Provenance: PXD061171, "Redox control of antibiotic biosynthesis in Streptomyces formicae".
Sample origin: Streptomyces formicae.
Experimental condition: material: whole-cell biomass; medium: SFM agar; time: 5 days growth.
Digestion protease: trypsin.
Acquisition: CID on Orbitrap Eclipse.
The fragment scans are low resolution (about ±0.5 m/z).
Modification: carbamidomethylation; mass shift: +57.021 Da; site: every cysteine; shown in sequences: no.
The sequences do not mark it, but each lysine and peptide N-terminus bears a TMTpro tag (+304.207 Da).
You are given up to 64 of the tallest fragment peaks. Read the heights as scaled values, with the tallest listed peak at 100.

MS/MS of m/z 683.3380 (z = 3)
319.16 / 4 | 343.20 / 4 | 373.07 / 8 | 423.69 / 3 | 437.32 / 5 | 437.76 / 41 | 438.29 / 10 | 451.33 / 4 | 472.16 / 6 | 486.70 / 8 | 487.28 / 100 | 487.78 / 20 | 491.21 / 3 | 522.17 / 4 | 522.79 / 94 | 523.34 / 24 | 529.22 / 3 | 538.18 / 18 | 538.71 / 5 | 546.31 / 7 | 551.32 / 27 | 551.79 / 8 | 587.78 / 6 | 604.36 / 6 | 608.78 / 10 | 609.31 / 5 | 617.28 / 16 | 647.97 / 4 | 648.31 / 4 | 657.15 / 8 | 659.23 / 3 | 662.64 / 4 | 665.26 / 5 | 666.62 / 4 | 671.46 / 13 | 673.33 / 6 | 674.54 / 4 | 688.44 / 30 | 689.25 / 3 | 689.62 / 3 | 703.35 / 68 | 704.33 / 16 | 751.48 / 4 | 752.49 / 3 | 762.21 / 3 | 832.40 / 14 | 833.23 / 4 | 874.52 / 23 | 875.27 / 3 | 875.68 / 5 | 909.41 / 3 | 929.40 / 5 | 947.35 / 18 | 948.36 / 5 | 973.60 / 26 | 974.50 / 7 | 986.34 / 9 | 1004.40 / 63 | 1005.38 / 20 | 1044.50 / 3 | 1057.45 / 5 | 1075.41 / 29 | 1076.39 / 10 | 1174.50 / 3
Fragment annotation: 319.16 (y3 +SGR), 491.21 (y5 +GD), 703.35 (y7 +PD), 832.40 (y8 +E), 947.35 (y9 +D), 1004.40 (y10 +G), 1075.41 (y11 +A), 538.18 (y11 2+), 1174.50 (y12 +V), 587.78 (y12 2+), 546.31 (b3 +AAV), 617.28 (b4 +A), 688.44 (b5 +A), 874.52 (b6 +W), 437.76 (b6 2+), 973.60 (b7 +V), 487.28 (b7 2+), 522.79 (b8 2+ +A), 551.32 (b9 2+ +G), 608.78 (b10 2+ +D), 673.33 (b11 2+ +E), 986.34 (y10-H2O), 1057.45 (y11-H2O), 689.25 (b5 13C), 704.33 (y7 13C), 833.23 (y8 13C), 948.36 (y9 13C), 974.50 (b7 13C), 1005.38 (y10 13C), 1076.39 (y11 13C)
Peptide matches:
1) AAVAAWVAGDEPDGDSGR, firm
PTMs: only the fixed ones
Calculated mass: 2046.9931 Da
Precursor mass error: -0.5 ppm
Share of listed intensity explained: 77%
Protein match: serine-type D-Ala-D-Ala carboxypeptidase (KY5_3489c, A0A291QAI1)
Residues: 79-96
Taxon: Streptomyces formicae
Neutral mass: 2046.992 Da
Order not shown by the fragments: A1-V3, P12-D13, G14-D15, S16-R18